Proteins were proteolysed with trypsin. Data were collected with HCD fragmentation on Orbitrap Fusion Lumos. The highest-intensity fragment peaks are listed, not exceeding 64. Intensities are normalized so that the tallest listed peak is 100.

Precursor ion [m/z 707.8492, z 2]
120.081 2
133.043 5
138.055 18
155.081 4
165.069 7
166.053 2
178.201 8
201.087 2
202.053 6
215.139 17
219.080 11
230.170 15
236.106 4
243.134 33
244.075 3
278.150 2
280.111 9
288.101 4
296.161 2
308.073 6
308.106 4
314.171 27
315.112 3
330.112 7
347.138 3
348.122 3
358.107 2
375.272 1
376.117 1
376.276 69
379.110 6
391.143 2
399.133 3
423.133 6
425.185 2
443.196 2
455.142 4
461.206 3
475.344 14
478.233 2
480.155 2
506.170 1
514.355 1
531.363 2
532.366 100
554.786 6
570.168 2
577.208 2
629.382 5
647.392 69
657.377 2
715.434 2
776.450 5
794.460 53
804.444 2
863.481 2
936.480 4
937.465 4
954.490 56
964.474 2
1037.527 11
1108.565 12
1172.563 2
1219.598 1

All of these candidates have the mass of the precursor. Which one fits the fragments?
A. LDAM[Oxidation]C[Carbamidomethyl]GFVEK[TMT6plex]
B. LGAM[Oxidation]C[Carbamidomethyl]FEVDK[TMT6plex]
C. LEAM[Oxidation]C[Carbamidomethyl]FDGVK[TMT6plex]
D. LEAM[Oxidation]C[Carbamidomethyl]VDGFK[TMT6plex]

C, sequence LEAM[Oxidation]C[Carbamidomethyl]FDGVK[TMT6plex]. Matches among the b and y ions: 1 for A, 1 for B, 10 for C and 7 for D.

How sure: 99%
What each peak is: y1 at 376.276, y2 at 475.344, y3 at 532.366, y4 at 647.392, y5 at 794.460, y6 at 954.490, y8 at 1172.563, b2 at 243.134, b3 at 314.171, b4 at 461.206, y3-H2O at 514.355, y4-H2O at 629.382, y5-H2O at 776.450, y6-H2O at 936.480, y6-NH3 at 937.465, y7-CH4SO at 1037.527, y8-CH4SO at 1108.565, b3-H2O at 296.161, b4-H2O at 443.196, a2 at 215.139, internal EA at 201.087, internal AM[Oxidation] at 219.080, internal C[Carbamidomethyl]F-CO at 280.111, internal M[Oxidation]C[Carbamidomethyl] at 308.073, internal C[Carbamidomethyl]F at 308.106, internal EAM[Oxidation]-H2O at 330.112, internal EAM[Oxidation] at 348.122, internal AM[Oxidation]C[Carbamidomethyl] at 379.110, internal C[Carbamidomethyl]FD at 423.133, internal M[Oxidation]C[Carbamidomethyl]F at 455.142, internal C[Carbamidomethyl]FDG at 480.155, internal M[Oxidation]C[Carbamidomethyl]FD at 570.168, F immonium at 120.081, C(cam) immonium at 133.043, intact tag at 230.170